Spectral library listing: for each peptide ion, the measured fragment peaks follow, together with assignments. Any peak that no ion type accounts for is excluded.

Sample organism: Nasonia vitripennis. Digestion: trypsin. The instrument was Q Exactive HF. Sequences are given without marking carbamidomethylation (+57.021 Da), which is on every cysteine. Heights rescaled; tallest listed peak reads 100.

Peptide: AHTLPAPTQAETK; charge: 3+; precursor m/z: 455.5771
101.07 (11.63) = immonium Q;
102.06 (19.91) = immonium E;
110.07 (38.50) = immonium H;
129.10 (100.00) = y1-H2O;
130.09 (22.24) = y1-NH3;
147.11 (36.56) = y1;
209.10 (34.16) = b2;
248.16 (19.31) = y2;
292.14 (11.53) = b3-H2O;
310.15 (13.57) = b3;
387.70 (23.32) = y7²⁺;
405.22 (27.51) = b4-H2O;
423.23 (46.43) = b4;
448.23 (14.29) = y4;
462.74 (9.73) = y9-H2O²⁺;
559.27 (11.36) = y5-NH3;
573.31 (13.62) = b6-H2O;
576.29 (11.53) = y5;
591.32 (21.88) = b6;
677.34 (28.17) = y6;
756.39 (15.92) = y7-H2O;
757.37 (9.60) = y7-NH3;
774.39 (25.70) = y7
Reliability: 99%

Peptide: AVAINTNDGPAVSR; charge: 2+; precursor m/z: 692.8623
143.12 (32.93) = a2;
155.08 (7.68) = int. GP;
157.13 (25.73) = int. AI-CO;
171.11 (61.77) = b2;
175.12 (9.32) = y1;
185.13 (11.14) = int. AI;
216.10 (7.34) = int. NT;
228.13 (6.15) = int. IN;
242.15 (100.00) = b3;
262.15 (34.20) = y2;
299.17 (6.80) = int. AIN;
327.24 (16.11) = a4;
355.23 (8.30) = b4;
361.22 (7.31) = y3;
506.74 (9.44) = y10-H2O²⁺;
529.31 (12.24) = y5;
563.28 (6.55) = y11-H2O²⁺;
586.33 (62.50) = y6;
599.29 (3.90) = y12-NH3²⁺;
701.35 (19.18) = y7;
798.37 (2.97) = y8-NH3;
815.40 (29.57) = y8;
899.42 (2.69) = y9-NH3;
916.45 (41.04) = y9;
1012.48 (10.44) = y10-H2O;
1013.46 (20.75) = y10-NH3;
1030.49 (93.21) = y10;
1143.57 (17.86) = y11;
1214.61 (19.02) = y12
Reliability: 99%

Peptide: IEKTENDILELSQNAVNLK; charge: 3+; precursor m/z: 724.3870
215.14 (64.70) = a2;
243.13 (55.95) = b2;
260.20 (47.48) = y2;
374.24 (43.19) = y3;
658.38 (45.42) = y6;
786.43 (54.58) = y7;
830.39 (58.18) = b7;
873.48 (100.00) = y8;
943.47 (44.63) = b8;
1020.52 (80.26) = y18-H2O²⁺;
1115.60 (42.82) = y10;
1185.59 (49.63) = b10
Reliability: 99%

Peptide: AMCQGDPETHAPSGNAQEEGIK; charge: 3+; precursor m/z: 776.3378
175.09 (33.85) = a2;
203.09 (19.69) = b2;
289.10 (30.29) = int. CQ;
317.22 (10.73) = y3;
363.12 (21.78) = b3;
446.25 (5.46) = y4;
461.14 (20.03) = int. CQGD;
536.25 (16.73) = int. PETHA;
669.33 (8.94) = y13²⁺;
708.98 (8.63) = y20³⁺;
719.84 (10.54) = y14²⁺;
823.88 (5.28) = y16-H2O²⁺;
824.38 (6.13) = y16-NH3²⁺;
832.90 (90.01) = y16²⁺;
881.89 (7.71) = y17-NH3²⁺;
890.39 (5.72) = y17²⁺;
918.92 (42.93) = y18²⁺;
945.46 (8.16) = y9;
973.95 (9.73) = y19-H2O²⁺;
974.44 (30.85) = y19-NH3²⁺;
982.95 (9.60) = y19²⁺;
983.46 (14.91) = y19²⁺ iso1;
1032.48 (7.15) = y10;
1062.96 (33.55) = y20²⁺;
1129.55 (100.00) = y11;
1200.59 (27.12) = y12;
1337.63 (5.72) = y13
Reliability: 99%

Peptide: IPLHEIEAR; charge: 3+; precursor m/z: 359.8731
84.05 (4.96) = immonium E-H2O;
86.10 (100.00) = immonium L/I;
102.06 (4.93) = immonium E;
110.07 (19.73) = immonium H;
112.09 (2.16) = immonium R-NH3;
158.09 (3.02) = y1-NH3;
175.12 (21.75) = y1;
183.15 (16.08) = a2;
211.14 (5.07) = b2;
246.15 (13.98) = y2;
251.15 (6.88) = int. LH;
267.11 (3.67) = int. HE;
348.20 (5.89) = int. PLH;
375.20 (6.16) = y3;
377.69 (36.91) = y6²⁺;
434.24 (7.43) = y7²⁺;
473.76 (2.29) = y8-H2O²⁺;
477.24 (2.99) = int. PLHE;
482.76 (11.74) = y8²⁺;
488.28 (10.66) = y4;
509.24 (2.38) = int. HEIE;
617.32 (18.75) = y5;
754.38 (15.92) = y6;
867.46 (2.36) = y7
Reliability: 99%

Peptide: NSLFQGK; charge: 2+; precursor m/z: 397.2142
60.05 (2.86) = immonium S;
84.05 (2.73) = immonium Q-NH3;
84.08 (8.92) = immonium K-NH3;
86.10 (40.53) = immonium L/I;
87.06 (48.54) = a1;
101.07 (9.05) = immonium Q;
120.08 (23.33) = immonium F;
129.10 (20.43) = y1-H2O;
130.09 (2.38) = y1-NH3;
147.11 (8.32) = y1;
173.13 (12.89) = int. SL-CO;
174.09 (44.36) = a2;
183.11 (14.07) = int. SL-H2O;
184.07 (11.54) = b2-H2O;
185.06 (2.00) = b2-NH3;
186.12 (6.02) = y2-H2O;
201.12 (5.90) = int. SL;
202.08 (27.88) = b2;
204.13 (50.63) = y2;
233.16 (2.11) = int. LF-CO;
261.16 (2.95) = int. LF;
276.13 (14.64) = int. FQ;
297.15 (8.92) = b3-H2O;
298.14 (4.83) = b3-NH3;
314.18 (12.98) = y3-H2O;
315.17 (35.89) = b3;
332.19 (27.88) = y3;
388.21 (6.73) = precursor-H2O²⁺;
388.70 (5.68) = precursor-NH3²⁺;
444.22 (12.98) = b4-H2O;
479.26 (100.00) = y4;
592.34 (29.30) = y5;
679.38 (10.55) = y6
Reliability: 99%